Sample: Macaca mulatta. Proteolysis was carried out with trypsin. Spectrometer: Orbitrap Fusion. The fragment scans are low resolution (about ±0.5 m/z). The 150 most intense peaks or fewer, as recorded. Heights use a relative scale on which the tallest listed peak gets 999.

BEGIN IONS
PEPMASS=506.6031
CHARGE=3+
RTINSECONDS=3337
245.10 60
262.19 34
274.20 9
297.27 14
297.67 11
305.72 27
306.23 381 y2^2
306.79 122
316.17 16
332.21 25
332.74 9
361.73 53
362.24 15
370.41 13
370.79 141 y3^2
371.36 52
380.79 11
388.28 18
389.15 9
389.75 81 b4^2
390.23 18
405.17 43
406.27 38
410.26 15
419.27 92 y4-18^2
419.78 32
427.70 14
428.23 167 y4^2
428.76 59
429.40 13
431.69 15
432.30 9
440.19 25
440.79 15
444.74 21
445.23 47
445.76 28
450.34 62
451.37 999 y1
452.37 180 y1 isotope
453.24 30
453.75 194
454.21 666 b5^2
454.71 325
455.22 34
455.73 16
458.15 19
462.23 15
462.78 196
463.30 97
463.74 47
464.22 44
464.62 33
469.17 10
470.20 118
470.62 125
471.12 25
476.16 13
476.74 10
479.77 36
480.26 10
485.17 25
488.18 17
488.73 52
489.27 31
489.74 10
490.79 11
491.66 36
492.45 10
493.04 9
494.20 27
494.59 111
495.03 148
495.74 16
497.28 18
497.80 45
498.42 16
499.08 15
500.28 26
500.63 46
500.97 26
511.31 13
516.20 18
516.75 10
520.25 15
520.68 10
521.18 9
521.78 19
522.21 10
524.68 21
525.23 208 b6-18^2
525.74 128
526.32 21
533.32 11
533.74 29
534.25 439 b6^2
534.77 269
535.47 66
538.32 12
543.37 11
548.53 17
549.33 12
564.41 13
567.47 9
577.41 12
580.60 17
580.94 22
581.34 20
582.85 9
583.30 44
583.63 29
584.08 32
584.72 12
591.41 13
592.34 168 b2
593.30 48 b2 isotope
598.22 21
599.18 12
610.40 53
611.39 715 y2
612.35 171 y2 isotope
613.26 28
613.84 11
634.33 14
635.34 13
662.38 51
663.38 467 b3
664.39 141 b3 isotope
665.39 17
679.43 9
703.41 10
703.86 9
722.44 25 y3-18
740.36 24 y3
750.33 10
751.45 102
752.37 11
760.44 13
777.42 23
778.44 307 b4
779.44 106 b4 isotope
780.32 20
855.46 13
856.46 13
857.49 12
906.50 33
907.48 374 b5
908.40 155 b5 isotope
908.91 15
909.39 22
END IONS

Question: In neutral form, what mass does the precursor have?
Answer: Neutral mass: 1516.787 Da; formula: (m/z − 1.00728) × 3.

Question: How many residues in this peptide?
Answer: Its length is 7 residues.

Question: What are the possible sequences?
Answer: [+304.2071]-TWADEC[+57.0215]K[+304.2071], near certain

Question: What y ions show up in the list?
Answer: y1, y2, y3 and y4.

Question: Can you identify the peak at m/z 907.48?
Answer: m/z 907.48 = b5; the first 5 residues (TWADE), charge 1+.

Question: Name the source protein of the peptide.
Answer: GLIPR1 like 1 (GLIPR1L1, F7BL97), residues 68 to 74 (shared; other genes: 1).